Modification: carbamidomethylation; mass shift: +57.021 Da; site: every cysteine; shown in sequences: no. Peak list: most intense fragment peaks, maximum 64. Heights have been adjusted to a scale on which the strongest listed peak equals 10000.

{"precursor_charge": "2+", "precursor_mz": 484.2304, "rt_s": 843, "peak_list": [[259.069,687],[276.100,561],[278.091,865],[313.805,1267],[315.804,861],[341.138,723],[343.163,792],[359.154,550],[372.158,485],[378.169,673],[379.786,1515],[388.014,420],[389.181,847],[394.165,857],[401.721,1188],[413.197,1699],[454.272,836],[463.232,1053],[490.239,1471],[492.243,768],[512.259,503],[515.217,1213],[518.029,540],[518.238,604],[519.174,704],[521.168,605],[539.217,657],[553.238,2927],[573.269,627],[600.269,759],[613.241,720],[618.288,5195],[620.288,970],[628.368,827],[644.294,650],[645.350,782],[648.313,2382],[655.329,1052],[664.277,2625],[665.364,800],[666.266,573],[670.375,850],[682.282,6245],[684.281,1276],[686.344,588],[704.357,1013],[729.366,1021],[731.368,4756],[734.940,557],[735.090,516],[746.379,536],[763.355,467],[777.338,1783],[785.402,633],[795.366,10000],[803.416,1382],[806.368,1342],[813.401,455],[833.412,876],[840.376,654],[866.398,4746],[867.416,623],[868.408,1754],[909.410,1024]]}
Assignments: 389.181 is y3-NH3; 553.238 is y4; 618.288 is y5-CH4SO; 664.277 is y5-H2O; 682.282 is y5; 795.366 is y6; 866.398 is y7
Call: TALEM(ox)QMK [0.60] / TALEMQM(ox)K [0.35]
Too few site-determining ions to place the modification firmly.

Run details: Digest: trypsin. The instrument used was timsTOF Pro.